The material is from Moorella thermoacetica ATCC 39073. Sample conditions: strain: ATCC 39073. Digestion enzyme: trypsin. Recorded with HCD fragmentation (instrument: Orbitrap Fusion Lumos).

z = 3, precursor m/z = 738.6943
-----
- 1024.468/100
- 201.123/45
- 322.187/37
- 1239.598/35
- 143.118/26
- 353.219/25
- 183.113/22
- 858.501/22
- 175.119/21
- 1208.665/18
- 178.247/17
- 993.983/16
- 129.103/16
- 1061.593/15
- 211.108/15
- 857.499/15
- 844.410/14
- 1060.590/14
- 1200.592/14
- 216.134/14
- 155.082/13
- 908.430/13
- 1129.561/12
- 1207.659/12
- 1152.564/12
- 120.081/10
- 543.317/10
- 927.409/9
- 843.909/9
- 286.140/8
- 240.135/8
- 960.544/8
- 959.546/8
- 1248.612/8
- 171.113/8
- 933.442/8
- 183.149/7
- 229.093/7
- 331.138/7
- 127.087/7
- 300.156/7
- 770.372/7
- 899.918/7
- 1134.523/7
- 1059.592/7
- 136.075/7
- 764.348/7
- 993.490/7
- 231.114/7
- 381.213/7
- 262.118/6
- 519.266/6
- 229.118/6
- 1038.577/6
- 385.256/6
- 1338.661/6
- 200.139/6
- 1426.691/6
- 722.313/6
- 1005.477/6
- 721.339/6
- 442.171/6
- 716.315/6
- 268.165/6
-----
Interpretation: EVGIEFNSVSKPYNMTGWR, 99%
Modified residues: none
Chemical formula: C99H148N26O30S
Matched intensity: 49%
Bonds covered: 13 of 18
Observed mass: 2213.061 Da
Residues whose order the peaks leave open: E1-V2, N7-S8, N14-M15, T16-W18
Assignments: 120.08 (F immonium); 136.08 (Y immonium); 143.12 (internal-GI-CO); 171.11 (internal-GI); 175.12 (y1); 201.12 (a2); 211.11 (b2-H2O); 216.13 (internal-SK); 229.12 (b2); 262.12 (internal-FN); 286.14 (b3); 300.16 (internal-GIE); 381.21 (b4-H2O); 519.27 (y4); 764.35 (y6); 770.37 (y13^2+); 843.91 (y14^2+); 844.41 (y14^2+ isotope); 899.92 (y15-NH3^2+); 908.43 (y15^2+); 927.41 (y7); 993.49 (y17^2+); 1024.47 (y8); 1152.56 (y9); 1239.60 (y10); 1338.66 (y11)